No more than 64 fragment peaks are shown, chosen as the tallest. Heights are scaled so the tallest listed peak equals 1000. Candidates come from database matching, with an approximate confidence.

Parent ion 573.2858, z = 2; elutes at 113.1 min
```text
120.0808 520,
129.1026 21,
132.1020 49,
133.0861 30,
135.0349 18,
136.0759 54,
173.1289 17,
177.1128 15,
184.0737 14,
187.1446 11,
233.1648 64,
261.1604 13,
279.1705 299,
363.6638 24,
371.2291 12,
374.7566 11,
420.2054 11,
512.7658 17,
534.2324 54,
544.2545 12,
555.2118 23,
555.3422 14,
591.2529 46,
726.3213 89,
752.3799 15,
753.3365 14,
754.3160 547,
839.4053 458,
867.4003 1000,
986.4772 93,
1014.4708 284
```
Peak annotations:
132.10: y1
279.17: y2
534.23: b4
591.25: b5
754.32: b6
867.40: b7
1014.47: b8
261.16: y2-H2O
726.32: a6
839.41: a7
986.48: a8
120.08: imm(F)
136.08: imm(Y)
Possible identities:
  DRFDGYIFL: confident
Modifications: none | Formula: C55H76N12O15 | Mass error: +1.5 ppm | Matched intensity: 91% | Bond coverage: 5 of 8 | Protein match: Regulator of nonsense transcripts 3A (UPF3A, Q9H1J1) | Residues: 129-137 | Protein's organism: Homo sapiens | Residues the ladder does not order: D1-D4

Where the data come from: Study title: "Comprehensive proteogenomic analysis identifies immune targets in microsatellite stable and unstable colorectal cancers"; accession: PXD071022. Species: Homo sapiens. The sample: material: primary tumor tissue (colon); clinical group: colorectal adenocarcinoma; extract: HLA class I peptides (W6/32 immunoprecipitation). Protease treatment was omitted before the peptides were measured. MS/MS acquired on Orbitrap Ascend.